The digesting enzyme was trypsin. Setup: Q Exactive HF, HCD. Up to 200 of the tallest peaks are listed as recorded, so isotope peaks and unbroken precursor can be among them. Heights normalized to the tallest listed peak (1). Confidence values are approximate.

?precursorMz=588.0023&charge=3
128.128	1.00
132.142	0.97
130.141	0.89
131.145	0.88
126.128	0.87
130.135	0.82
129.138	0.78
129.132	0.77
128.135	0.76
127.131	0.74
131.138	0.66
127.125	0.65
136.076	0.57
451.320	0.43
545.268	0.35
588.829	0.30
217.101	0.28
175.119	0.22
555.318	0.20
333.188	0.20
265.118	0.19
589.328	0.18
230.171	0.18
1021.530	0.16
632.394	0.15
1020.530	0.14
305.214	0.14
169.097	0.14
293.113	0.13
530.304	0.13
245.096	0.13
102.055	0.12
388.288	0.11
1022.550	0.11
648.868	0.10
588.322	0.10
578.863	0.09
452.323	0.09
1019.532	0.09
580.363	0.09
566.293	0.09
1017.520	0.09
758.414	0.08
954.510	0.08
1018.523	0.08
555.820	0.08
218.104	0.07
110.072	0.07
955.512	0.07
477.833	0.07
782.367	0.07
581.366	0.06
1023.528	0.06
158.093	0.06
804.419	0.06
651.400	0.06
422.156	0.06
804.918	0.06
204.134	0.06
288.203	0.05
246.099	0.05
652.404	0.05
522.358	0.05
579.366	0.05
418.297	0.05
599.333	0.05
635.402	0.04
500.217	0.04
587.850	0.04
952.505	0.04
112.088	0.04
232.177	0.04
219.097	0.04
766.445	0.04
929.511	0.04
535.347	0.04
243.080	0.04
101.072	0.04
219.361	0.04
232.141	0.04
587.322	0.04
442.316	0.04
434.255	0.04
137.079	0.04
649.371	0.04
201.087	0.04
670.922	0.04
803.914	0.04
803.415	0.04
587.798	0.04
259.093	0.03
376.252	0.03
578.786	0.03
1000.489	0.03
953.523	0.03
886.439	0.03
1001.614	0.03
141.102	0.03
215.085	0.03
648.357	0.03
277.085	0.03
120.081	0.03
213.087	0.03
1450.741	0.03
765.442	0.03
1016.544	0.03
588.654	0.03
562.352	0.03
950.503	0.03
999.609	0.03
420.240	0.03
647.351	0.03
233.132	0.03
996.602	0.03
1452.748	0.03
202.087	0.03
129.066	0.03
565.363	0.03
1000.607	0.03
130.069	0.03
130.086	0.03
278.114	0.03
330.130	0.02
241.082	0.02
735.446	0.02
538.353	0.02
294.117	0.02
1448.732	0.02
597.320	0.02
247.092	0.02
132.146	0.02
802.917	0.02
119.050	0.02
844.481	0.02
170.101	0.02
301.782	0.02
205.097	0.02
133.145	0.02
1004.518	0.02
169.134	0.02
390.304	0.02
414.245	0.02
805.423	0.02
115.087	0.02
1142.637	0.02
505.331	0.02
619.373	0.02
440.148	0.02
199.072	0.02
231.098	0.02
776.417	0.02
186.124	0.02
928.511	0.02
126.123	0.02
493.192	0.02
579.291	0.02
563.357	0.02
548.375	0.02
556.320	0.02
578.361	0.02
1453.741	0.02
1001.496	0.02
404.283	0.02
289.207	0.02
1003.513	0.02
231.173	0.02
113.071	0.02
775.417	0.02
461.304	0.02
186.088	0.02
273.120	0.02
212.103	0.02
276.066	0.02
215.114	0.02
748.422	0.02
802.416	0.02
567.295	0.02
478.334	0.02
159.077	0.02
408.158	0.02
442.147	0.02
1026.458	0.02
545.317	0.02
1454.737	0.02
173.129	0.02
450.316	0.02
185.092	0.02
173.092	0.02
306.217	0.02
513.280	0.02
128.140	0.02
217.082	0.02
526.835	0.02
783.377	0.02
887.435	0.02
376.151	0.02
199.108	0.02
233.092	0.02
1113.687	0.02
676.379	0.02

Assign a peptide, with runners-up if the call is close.
YEEALSDAK[TMTpro]K[TMTpro] - 99%

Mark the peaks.
451.32 [y(1)]; 442.32 [y(2) 2+]; 477.83 [y(3) 2+]; 535.35 [y(4) 2+]; 578.86 [y(5) 2+]; 635.40 [y(6) 2+]; 670.92 [y(7) 2+]; 735.45 [y(8) 2+]; 293.11 [b(2)]; 422.16 [b(3)]; 493.19 [b(4)]; 526.84 [y(4)-NH3 2+]; 265.12 [a(2)]; 330.13 [internal EEA]; 619.37 [internal DAK[TMTpro]]; 102.06 [imm. E]; 136.08 [imm. Y]; 305.21 [intact tag]; 126.12 [reporter ion]; 126.13 [reporter ion]; 127.13 [reporter ion]; 127.13 [reporter ion]; 128.13 [reporter ion]; 128.14 [reporter ion]; 128.14 [reporter ion]; 129.13 [reporter ion]; 129.14 [reporter ion]; 130.14 [reporter ion]; 130.14 [reporter ion]; 131.14 [reporter ion]; 131.15 [reporter ion]; 132.14 [reporter ion]; 132.15 [reporter ion]; 133.15 [reporter ion]; 137.08 [imm. Y 13C]; 294.12 [b(2) 13C]; 306.22 [intact tag 13C]; 452.32 [y(1) 13C]; 478.33 [y(3) 2+ 13C]; 579.37 [y(5) 2+ 13C]

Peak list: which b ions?
b2, b3 and b4.

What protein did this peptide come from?
Hsp70-Hsp90 organizing protein 3 (HOP3, Q9STH1), residues 52 to 61 (shared; other genes: 4).

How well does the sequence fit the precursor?
The theoretical m/z is 588.0008, which gives an error of +2.6 ppm.